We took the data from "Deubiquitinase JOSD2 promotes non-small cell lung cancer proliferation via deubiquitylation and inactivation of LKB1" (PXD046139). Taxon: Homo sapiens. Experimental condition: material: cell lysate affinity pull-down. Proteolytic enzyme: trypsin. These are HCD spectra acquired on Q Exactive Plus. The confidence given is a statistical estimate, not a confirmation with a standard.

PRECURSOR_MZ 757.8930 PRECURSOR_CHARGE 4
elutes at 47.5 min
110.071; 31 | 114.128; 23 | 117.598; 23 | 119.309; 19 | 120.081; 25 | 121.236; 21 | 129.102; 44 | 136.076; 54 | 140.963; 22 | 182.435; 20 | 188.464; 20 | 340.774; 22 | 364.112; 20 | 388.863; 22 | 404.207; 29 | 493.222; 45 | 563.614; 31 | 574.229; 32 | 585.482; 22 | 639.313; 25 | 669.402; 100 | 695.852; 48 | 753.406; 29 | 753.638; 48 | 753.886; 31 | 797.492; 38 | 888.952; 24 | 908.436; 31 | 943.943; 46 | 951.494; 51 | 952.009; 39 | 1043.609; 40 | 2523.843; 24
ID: C[Pyro-carbamidomethyl]VIHPLHSSLSSEEQQAVFVKPPAGVTK (confidence 35%)
Neutral mass: 3027.543 Da
Peak labels: 669.40 y7, 797.49 y8, 1043.61 y10, 951.49 y18^2, 493.22 b4, 908.44 b16^2, 943.94 b17^2, 129.10 y1-H2O, 753.41 precursor-H2O^4, 753.64 precursor-NH3^4, 110.07 imm H, 120.08 imm F, 753.89 precursor-NH3^4 isotope